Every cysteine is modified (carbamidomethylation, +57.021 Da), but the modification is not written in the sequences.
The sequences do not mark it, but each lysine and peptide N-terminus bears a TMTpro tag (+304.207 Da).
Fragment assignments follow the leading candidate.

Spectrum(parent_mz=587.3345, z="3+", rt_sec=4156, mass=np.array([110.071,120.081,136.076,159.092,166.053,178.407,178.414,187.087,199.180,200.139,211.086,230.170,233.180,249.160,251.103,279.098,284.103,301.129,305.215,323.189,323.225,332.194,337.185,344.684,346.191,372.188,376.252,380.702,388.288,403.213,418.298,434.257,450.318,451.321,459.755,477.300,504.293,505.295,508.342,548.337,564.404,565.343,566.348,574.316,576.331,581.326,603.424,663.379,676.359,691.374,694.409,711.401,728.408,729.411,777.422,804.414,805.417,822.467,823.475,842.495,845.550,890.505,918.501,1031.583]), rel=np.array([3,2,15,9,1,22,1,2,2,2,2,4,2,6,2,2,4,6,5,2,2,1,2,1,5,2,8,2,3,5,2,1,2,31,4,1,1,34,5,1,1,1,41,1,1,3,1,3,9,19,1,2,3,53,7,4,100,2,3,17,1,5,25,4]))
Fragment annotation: y1+ +K 451.321, y2+ +D 566.348, y3+ +Y 729.411, y4+ +L 842.495, b1+ +A 376.252, b2+ +E 505.295, b3+ +W 691.374, b4+ +N 805.417, b5+ +I 918.501, b6+ +L 1031.583, y2-H2O+ 548.337, y3-H2O+ 711.401, a2+ 477.300, a3+ 663.379, a4+ 777.422, a5+ 890.505, precursor-H2O+++ 581.326, YD-CO internal 251.103, YD internal 279.098, WN internal 301.129, imm Y 136.076, imm W 159.092, cleaved tag 305.215
Top candidate: AEWNILYDK, 0.99
Share of listed intensity explained: 76%
Bonds covered: 8 of 8
Source protein: T-complex protein 1 subunit eta (CCT7, Q99832)
Residues: 269-277
Neutral mass: 1758.982 Da
Termini: one end was not made by the enzyme
Order not fixed by the main ion series: none

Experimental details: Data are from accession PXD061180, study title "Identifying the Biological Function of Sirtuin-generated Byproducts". The sample material stems from Homo sapiens. The protease here was trypsin. Setup: Orbitrap Fusion Lumos, HCD.